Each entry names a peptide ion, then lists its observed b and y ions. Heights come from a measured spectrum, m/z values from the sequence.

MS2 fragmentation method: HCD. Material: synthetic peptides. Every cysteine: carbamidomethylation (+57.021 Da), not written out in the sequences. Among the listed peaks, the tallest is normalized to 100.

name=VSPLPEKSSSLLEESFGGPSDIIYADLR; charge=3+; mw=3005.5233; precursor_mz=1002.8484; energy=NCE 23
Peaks
(1276.653, 100) [y(12)]
(1162.610, 70) [y(10)]
(637.330, 66) [y(5)]
(1219.632, 50) [y(11)]
(581.809, 48) [y(10)++]
(750.414, 44) [y(6)]
(288.203, 40) [y(2)]
(397.245, 34) [b(4)]
(474.267, 33) [y(4)]
(403.230, 26) [y(3)]
(941.465, 26) [y(17)++]
(610.320, 22) [y(11)++]
(792.412, 20) [b(15)++]
(712.364, 20) [y(13)++]
(748.896, 20) [b(14)++]
(863.499, 17) [y(7)]
(1423.722, 17) [y(13)]
(922.967, 14) [b(18)++]
(684.374, 14) [b(13)++]
(894.457, 13) [b(17)++]
(638.830, 12) [y(12)++]
(978.525, 12) [y(8)]
(971.494, 11) [b(19)++]
(1238.699, 11) [b(12)]
(755.880, 11) [y(14)++]
(1510.754, 10) [y(14)]
(175.119, 9) [y(1)]
(1125.615, 8) [b(11)]
(284.160, 8) [b(3)]
(1367.742, 8) [b(13)]
(187.108, 7) [b(2)]
(1305.650, 7) [y(24)++]
(1496.784, 6) [b(14)]
(1072.523, 6) [b(21)++]
(865.946, 6) [b(16)++]
(1129.065, 5) [b(22)++]
(619.853, 5) [b(12)++]
(1065.557, 5) [y(9)]
(820.402, 4) [y(15)++]
(1583.816, 4) [b(15)]
(1844.928, 4) [b(18)]
(1185.607, 4) [b(23)++]
(623.340, 4) [b(6)]
(1639.796, 3) [y(15)]
(563.311, 3) [b(11)++]
(1012.531, 3) [b(10)]
(1730.885, 3) [b(16)]
(884.923, 3) [y(16)++]
(1787.906, 2) [b(17)]
(925.499, 2) [b(9)]
(494.297, 1) [b(5)]

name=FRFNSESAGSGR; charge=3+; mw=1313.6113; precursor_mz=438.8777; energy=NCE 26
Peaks
(376.194, 100) [y(4)]
(534.263, 67) [y(6)]
(447.231, 44) [y(5)]
(781.363, 23) [b(6)]
(652.320, 23) [b(5)]
(565.288, 21) [b(4)]
(319.172, 10) [y(3)]
(868.395, 9) [b(7)]
(267.635, 6) [y(6)++]
(326.664, 5) [b(5)++]
(434.701, 4) [b(7)++]
(232.140, 4) [y(2)]
(663.306, 3) [y(7)]
(224.119, 3) [y(5)++]
(304.177, 3) [b(2)]
(391.185, 3) [b(6)++]
(175.119, 3) [y(1)]
(283.148, 2) [b(4)++]
(451.245, 2) [b(3)]
(470.220, 1) [b(8)++]
(584.279, 1) [y(11)++]
(939.432, 1) [b(8)]
(188.601, 1) [y(4)++]
(160.090, 1) [y(3)++]

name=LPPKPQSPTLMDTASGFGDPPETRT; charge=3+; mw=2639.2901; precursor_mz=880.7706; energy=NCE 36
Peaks
(700.362, 100) [y(6)]
(377.214, 11) [y(3)]
(603.310, 9) [y(5)]
(211.144, 7) [b(2)]
(350.685, 7) [y(6)++]
(946.536, 4) [b(9)]
(1163.533, 3) [y(11)]
(872.411, 3) [y(8)]
(276.167, 3) [y(2)]
(1076.501, 2) [y(10)]
(1059.620, 2) [b(10)]
(302.158, 2) [y(5)++]
(506.257, 2) [y(4)]
(473.771, 2) [b(9)++]
(748.435, 1) [b(7)]
(1019.479, 1) [y(9)]
(1190.660, 1) [b(11)]
(436.292, 1) [b(4)]
(1305.687, 1) [b(12)]
(1234.570, 1) [y(12)]
(1406.735, 1) [b(13)]
(1335.618, 1) [y(13)]
(703.871, 1) [b(13)++]